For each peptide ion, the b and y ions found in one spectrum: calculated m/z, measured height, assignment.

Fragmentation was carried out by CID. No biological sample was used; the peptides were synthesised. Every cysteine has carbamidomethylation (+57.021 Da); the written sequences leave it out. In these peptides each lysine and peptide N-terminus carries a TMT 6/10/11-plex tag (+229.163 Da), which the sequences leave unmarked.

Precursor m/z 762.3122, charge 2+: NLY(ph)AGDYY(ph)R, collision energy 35
344.213 17 b1
418.149 8 y2
457.297 13 b2
581.212 100 y3
590.709 2 y8++
696.239 11 y4
700.327 22 b3
753.260 86 y5
771.364 7 b4
824.297 18 y6
828.385 8 b5
943.412 93 b6
1067.327 12 y7
1106.476 13 b7
1180.411 13 y8
1349.505 10 b8

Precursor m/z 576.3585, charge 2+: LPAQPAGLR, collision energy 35
175.119 4 y1
288.203 64 y2
343.254 20 b1
405.235 2 y8++
440.307 1 b2
511.344 2 b3
513.314 4 y5
639.403 8 b4
641.373 1 y6
807.493 2 b6
809.463 53 y8
864.514 100 b7
977.598 6 b8

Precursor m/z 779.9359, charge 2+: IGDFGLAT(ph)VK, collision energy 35
343.254 15 b1
376.276 63 y1
400.276 4 b2
420.743 1 y5++
449.254 1 y6++
475.344 73 y2
515.303 100 b3
522.788 2 y7++
580.302 6 y8++
656.358 11 y3
662.371 17 b4
719.393 70 b5
727.395 17 y4
832.477 13 b6
840.479 5 y5
897.501 7 y6
903.514 17 b7
1044.569 46 y7
1084.528 7 b8
1183.596 12 b9
1216.618 12 y9

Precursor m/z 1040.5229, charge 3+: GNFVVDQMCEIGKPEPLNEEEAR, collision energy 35
375.199 3 y3
401.235 7 b2
504.241 6 y4
548.303 18 b3
633.284 3 y5
647.371 27 b4
746.440 22 b5
747.327 13 y6
770.912 6 y11++
799.423 20 y12++
855.965 30 y13++
860.411 7 y7
861.467 94 b6
920.486 8 y14++
957.464 57 y8
969.005 97 b13++
989.525 18 b7
1000.501 16 y15++
1017.531 1 b14++
1066.022 6 y16++
1082.053 39 b15++
1086.506 2 y9
1120.566 11 b8
1130.051 63 y17++
1183.559 100 y10
1187.121 5 b17++
1187.564 19 y18++
1237.099 15 y19++
1244.142 5 b18++
1280.596 4 b9
1286.633 5 y20++
1308.664 10 b19++
1360.167 5 y21++
1373.185 9 b20++
1409.639 19 b10
1417.188 4 y22++
1437.706 11 b21++
1473.225 18 b22++
1522.723 12 b11
1540.817 4 y11
1579.745 5 b12
1597.838 15 y12
1710.922 3 y13
1937.003 3 b13

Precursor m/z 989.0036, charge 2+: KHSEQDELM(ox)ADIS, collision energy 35
587.428 3 b1
592.327 14 b6++
656.849 9 b7++
713.391 15 b8++
724.487 3 b2
786.908 17 b9++
811.519 1 b3
822.427 11 b10++
879.940 100 b11++
936.482 34 b12++
940.562 4 b4
1068.620 2 b5
1183.647 10 b6
1312.690 4 b7
1390.579 2 y12
1425.774 3 b8

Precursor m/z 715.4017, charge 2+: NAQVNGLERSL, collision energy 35
344.213 46 b1
375.235 27 y3
415.250 15 b2
504.278 6 y4
543.309 40 b3
606.338 62 b9++
617.362 4 y5
642.377 27 b4
649.854 62 b10++
674.383 12 y6
756.420 19 b5
788.426 21 y7
813.442 17 b6
887.495 17 y8
926.526 23 b7
1015.553 15 y9
1055.568 31 b8
1086.590 100 y10

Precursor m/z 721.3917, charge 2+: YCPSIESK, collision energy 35
376.276 10 y1
393.234 31 b1
445.263 2 y6++
463.308 40 y2
525.279 28 y7++
553.264 57 b2
592.350 23 y3
650.317 2 b3
705.434 8 y4
737.349 6 b4
792.466 9 y5
850.433 13 b5
889.519 100 y6
979.476 34 b6
1049.550 50 y7
1066.508 7 b7

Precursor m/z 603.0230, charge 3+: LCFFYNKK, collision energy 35
188.642 2 y1++
343.254 17 b1
367.270 8 y2++
376.276 20 y1
424.292 14 y3++
503.285 10 b2
505.824 18 y4++
579.358 20 y5++
650.353 14 b3
652.892 28 y6++
716.397 17 b7++
733.534 100 y2
797.422 12 b4
847.577 6 y3
960.485 7 b5
1010.640 5 y4
1074.528 4 b6
1157.708 2 y5
1304.777 1 y6

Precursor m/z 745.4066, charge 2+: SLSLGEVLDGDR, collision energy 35
317.202 11 b1
347.167 65 y3
402.198 5 y7++
430.286 10 b2
462.194 3 y4
517.318 17 b3
575.278 8 y5
630.402 13 b4
674.347 20 y6
687.424 16 b5
816.466 39 b6
860.411 18 y8
915.535 27 b7
973.495 9 y9
1028.619 14 b8
1060.527 17 y10
1143.646 100 b9
1173.611 9 y11
1200.667 1 b10
1315.694 27 b11